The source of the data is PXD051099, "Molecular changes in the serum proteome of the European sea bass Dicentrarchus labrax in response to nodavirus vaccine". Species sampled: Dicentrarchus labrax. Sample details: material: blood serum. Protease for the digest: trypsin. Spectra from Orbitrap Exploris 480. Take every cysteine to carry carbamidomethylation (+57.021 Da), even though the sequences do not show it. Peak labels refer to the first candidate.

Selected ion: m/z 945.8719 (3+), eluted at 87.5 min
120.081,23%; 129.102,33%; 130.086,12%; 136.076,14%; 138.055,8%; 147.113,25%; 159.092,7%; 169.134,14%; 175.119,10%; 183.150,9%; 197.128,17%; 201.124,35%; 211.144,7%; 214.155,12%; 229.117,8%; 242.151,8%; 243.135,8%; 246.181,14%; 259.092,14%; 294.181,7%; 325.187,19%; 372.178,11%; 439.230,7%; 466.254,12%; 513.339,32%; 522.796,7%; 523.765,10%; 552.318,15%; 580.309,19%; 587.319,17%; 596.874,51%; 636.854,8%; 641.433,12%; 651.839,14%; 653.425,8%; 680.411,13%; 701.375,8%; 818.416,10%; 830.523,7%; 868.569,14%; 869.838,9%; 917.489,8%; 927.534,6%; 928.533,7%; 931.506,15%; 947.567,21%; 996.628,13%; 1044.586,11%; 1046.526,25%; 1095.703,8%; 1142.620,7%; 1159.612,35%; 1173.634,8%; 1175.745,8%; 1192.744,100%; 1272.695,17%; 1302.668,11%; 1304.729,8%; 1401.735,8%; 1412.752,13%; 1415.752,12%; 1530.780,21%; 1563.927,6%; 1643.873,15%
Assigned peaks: y(1)-H2O at 129.102 | y(1)-NH3 at 130.086 | y(1) at 147.113 | int(PV-CO) at 169.134 | int(IP-CO) at 183.150 | int(PV) at 197.128 | a(2) at 201.124 | int(IP) at 211.144 | b(2) at 229.117 | int(LE) at 243.135 | y(2) at 246.181 | int(Q[Deamidated]E) at 259.092 | int(PIN) at 325.187 | int(IQ[Deamidated]E) at 372.178 | int(PVQN) at 439.230 | y(5) at 513.339 | b(9)++ at 523.765 | int(PVQNL) at 552.318 | b(10)++ at 580.309 | y(11)++ at 596.874 | b(11)++ at 636.854 | y(6) at 641.433 | y(12)++ at 653.425 | int(PVQNLK) at 680.411 | b(12)++ at 701.375 | y(8) at 868.569 | y(23)+++ at 869.838 | b(8) at 917.489 | y(9) at 996.628 | b(9) at 1046.526 | y(10) at 1095.703 | b(10) at 1159.612 | y(11) at 1192.744 | b(11) at 1272.695 | b(12) at 1401.735 | b(13) at 1530.780 | y(14) at 1563.927 | b(14) at 1643.873
Best match: DIPINHNLELIQ[Deamidated]ELPVQNLKPAVVK, probability 99%
Modified residues: deamidation on Q12
Explained intensity: 71%
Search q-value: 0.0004
Precursor neutral mass: 2834.594 Da
Residues the ladder does not order: D1-I2, P3-L8, N18-L19, P21-V23